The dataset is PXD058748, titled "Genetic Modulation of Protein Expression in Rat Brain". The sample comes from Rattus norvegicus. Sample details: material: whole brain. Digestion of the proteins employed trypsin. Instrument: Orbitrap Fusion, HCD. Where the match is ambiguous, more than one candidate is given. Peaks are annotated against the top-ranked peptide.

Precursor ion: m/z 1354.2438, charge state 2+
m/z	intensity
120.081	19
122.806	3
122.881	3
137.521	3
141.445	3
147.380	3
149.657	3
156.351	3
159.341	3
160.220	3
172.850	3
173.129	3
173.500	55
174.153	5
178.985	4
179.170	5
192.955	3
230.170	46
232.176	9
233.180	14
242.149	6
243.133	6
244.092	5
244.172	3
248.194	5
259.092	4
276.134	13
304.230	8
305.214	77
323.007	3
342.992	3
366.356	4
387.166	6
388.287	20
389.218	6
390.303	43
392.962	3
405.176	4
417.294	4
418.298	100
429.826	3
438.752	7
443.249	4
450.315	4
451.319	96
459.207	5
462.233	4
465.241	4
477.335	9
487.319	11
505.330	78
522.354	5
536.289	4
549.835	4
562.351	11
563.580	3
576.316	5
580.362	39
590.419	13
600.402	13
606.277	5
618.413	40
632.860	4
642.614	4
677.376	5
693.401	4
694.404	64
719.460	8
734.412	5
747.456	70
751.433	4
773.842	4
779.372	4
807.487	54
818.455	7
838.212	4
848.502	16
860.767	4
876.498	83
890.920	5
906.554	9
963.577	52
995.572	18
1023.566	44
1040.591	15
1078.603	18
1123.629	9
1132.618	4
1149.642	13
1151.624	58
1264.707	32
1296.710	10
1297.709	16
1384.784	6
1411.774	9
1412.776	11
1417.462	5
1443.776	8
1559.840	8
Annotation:
imm(F): 120.08
int(QL): 242.15
int(LE): 243.13
int(NE): 244.09
int(EE): 259.09
int(FQ): 276.13
intact tag: 305.21
int(EFQ-H2O): 387.17
int(FQL): 389.22
a1+: 390.30
int(EFQ): 405.18
b1+: 418.30
y1+: 451.32
int(SLEE): 459.21
a2+: 477.34
b2-H2O+: 487.32
b2+: 505.33
int(FQLF): 536.29
y2-H2O+: 562.35
y2+: 580.36
a3+: 590.42
b3-H2O+: 600.40
b3+: 618.41
y3-NH3+: 677.38
y3+: 694.40
a4+: 719.46
b4+: 747.46
y4+: 807.49
a5+: 848.50
b5+: 876.50
y5+: 906.55
y6+: 963.58
a6+: 995.57
b6+: 1023.57
y7+: 1078.60
a7+: 1123.63
y8-NH3+: 1132.62
y8+: 1149.64
b7+: 1151.62
b8+: 1264.71
y9+: 1296.71
b9+: 1411.77
b9+ isotope: 1412.78
y10+: 1443.78
Putative peptide: [TMTpro]-LSLEEFQLFFADGVLNEK[TMTpro] (very strong)
Modifications: a TMTpro tag on the N-terminus and a TMTpro tag on K18
Calculated mass: 2706.4766 Da
Precursor error: -1.3 ppm
Bonds covered: 17 of 17
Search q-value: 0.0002
Protein: N-terminal EF-hand calcium-binding protein 2 (Necab2, F1LQY6)
Location: 83-100
Organism: Rattus norvegicus
Precursor neutral mass: 2706.473 Da
Order not fixed by the main ion series: none